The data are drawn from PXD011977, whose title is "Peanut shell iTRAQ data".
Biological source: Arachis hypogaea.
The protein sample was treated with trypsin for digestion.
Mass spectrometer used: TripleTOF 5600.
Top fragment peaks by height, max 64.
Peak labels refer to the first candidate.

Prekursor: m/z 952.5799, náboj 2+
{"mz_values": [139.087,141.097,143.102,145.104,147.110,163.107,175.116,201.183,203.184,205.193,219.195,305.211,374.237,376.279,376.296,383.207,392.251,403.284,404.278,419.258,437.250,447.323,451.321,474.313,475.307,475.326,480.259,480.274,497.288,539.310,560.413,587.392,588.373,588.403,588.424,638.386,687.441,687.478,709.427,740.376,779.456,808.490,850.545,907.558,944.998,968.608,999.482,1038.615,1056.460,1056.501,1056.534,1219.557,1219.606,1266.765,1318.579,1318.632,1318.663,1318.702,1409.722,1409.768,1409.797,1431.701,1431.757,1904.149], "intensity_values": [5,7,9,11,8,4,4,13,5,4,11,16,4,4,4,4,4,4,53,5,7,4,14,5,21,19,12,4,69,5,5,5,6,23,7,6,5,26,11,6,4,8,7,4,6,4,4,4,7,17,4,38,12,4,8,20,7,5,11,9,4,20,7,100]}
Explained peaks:
392.251 → b1+
451.321 → y1+
539.310 → b2+
638.386 → b3+
709.427 → b4+
808.490 → b5+
968.608 → y6+
1266.765 → y9+
1904.149 → prec+
Best match: (+304.21)-SFVAVQGVVYVK(+304.21)
Assignment confidence: highly likely
Theoretical neutral mass: 1903.1392 Da
Mass error: +3.2 ppm
Matched intensity: 21%
Bonds covered: 7 of 11
Precursor neutral mass: 1903.145 Da
Stretches of unproven order: G7-V11